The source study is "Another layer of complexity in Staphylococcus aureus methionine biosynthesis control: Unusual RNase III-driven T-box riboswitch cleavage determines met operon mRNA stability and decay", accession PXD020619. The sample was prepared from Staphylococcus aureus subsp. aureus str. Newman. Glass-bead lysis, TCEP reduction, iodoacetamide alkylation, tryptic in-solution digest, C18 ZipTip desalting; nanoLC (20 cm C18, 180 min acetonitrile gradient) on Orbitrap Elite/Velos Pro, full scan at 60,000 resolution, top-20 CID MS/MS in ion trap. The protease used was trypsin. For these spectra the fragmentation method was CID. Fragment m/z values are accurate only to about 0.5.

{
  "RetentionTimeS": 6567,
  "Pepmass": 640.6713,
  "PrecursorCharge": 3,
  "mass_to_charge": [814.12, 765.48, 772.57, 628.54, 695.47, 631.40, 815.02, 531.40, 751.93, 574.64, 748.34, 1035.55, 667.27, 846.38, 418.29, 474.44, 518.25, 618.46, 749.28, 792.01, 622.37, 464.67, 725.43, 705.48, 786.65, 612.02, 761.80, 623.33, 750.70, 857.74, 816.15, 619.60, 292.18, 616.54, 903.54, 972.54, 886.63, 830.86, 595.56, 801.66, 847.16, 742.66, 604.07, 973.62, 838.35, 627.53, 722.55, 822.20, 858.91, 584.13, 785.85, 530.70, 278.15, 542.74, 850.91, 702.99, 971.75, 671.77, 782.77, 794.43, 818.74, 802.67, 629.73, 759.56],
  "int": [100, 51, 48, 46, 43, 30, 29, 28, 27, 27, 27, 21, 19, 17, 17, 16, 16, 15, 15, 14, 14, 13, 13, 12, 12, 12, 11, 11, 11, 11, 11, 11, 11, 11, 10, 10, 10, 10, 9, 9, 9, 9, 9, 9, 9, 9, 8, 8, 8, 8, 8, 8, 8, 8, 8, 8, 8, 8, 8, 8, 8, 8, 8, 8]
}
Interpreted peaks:
b(2) 278.15
y(3) 418.29
b(9)(2+) 518.25
y(4) 531.40
y(9)(2+) 542.74
b(12)(2+) 695.47
b(13)(2+) 751.93
y(13)(2+) 765.48
y(6) 772.57
y(14)(2+) 822.20
b(9) 1035.55
Candidate: YNIPQGYQAIQLLQDR, 99%
Calculated mass: 1918.9901 Da; Precursor mass error: +1.0 ppm; Share of listed intensity explained: 27%; Order not shown by the fragments: Y1-N2, P4-Y7, Q8-A9, Q11-L12, Q14-R16